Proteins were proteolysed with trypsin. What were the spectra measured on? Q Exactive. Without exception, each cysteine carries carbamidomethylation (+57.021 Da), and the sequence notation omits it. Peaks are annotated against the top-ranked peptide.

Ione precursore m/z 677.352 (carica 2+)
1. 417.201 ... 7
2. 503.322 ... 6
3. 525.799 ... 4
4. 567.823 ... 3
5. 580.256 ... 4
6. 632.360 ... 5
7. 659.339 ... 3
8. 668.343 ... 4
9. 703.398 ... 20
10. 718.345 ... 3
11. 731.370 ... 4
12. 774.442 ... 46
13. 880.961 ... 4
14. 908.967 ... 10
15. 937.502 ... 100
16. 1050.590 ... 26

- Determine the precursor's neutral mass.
  It comes to 1352.689 Da, via (m/z − 1.00728) × 2.

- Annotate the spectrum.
  937.502 -> y8; 774.442 -> y7; 1050.590 -> y9; 703.398 -> y6; 417.201 -> b4; 503.322 -> y4; 632.360 -> y5; 668.343 -> precursor-H2O(2+); 525.799 -> y9(2+)

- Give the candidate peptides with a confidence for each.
  DSTLYAAEDLKK, 99%

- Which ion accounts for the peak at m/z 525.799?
  m/z 525.799 represents y9(2+), namely the last 9 residues (LYAAEDLKK), charge 2+.

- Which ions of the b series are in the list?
  b4.